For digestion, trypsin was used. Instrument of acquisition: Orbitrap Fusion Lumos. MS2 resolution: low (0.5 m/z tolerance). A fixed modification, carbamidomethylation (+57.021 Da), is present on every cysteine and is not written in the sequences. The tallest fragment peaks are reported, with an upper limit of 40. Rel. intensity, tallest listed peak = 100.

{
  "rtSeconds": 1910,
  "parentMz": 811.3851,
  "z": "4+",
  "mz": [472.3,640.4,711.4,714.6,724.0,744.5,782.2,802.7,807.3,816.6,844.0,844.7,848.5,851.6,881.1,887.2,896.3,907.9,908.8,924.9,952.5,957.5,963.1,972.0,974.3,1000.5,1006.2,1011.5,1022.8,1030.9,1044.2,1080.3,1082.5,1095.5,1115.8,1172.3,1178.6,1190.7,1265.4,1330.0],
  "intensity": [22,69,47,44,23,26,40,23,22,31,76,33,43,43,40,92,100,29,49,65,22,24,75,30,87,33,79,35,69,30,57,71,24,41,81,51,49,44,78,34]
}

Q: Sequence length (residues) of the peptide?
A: It contains 29 residues.

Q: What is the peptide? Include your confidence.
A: INEDLEGELADTKLAGEQSFAYHAPCHAR (prob. 0.99)

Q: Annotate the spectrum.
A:
640.4: y5
711.4: y6
848.5: y7
1011.5: y8
1082.5: y9
851.6: y15²⁺
907.9: y16²⁺
972.0: y17²⁺
1022.8: y18²⁺
1080.3: y19²⁺
1115.8: y20²⁺
744.5: y20³⁺
1172.3: y21²⁺
782.2: y21³⁺
1265.4: y23²⁺
844.0: y23³⁺
1330.0: y24²⁺
887.2: y24³⁺
924.9: y25³⁺
1006.2: y27³⁺
1044.2: y28³⁺
472.3: b4
963.1: y26³⁺ or y17-H2O²⁺

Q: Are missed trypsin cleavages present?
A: After K13; 1 in total.

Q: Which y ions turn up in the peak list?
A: y5, y6, y7, y8, y9, y15, y16, y17, y18, y19, y20, y21, y23, y24, y25, y27 and y28.

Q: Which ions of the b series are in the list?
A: b4.

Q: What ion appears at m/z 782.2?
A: The peak at m/z 782.2 belongs to y21³⁺, i.e. the last 21 residues (LADTKLAGEQSFAYHAPCHAR), charge 3+.